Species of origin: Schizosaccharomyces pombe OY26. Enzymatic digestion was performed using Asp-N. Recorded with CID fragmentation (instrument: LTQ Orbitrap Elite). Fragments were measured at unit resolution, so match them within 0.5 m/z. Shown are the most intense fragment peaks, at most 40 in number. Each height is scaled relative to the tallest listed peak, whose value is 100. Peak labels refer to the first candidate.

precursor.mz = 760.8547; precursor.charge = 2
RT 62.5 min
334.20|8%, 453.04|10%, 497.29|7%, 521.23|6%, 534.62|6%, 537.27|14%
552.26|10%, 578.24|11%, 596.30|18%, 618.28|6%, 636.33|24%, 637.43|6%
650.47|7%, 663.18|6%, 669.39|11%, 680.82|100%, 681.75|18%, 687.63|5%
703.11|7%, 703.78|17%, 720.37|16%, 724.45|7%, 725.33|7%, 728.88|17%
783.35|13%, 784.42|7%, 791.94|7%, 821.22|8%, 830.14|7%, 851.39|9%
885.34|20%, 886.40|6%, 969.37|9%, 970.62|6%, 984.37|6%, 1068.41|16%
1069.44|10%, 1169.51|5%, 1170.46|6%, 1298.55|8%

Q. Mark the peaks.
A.
  453.04 y4
  552.26 y5
  680.82 y6
  885.34 y8
  984.37 y9
  703.78 y13²⁺
  537.27 b5
  636.33 b6
  783.35 b7
  969.37 b9
  1068.41 b10
  1169.51 b11
  1298.55 b12
  663.18 y6-H2O
  720.37 y7-H2O
  618.28 b6-H2O
  637.43 b6+i
  681.75 y6+i
  784.42 b7+i
  886.40 y8+i
  1069.44 b10+i

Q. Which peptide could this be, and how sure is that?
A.
1. DGKHVVFGEVTEGM[+15.9949] (prob. 0.99)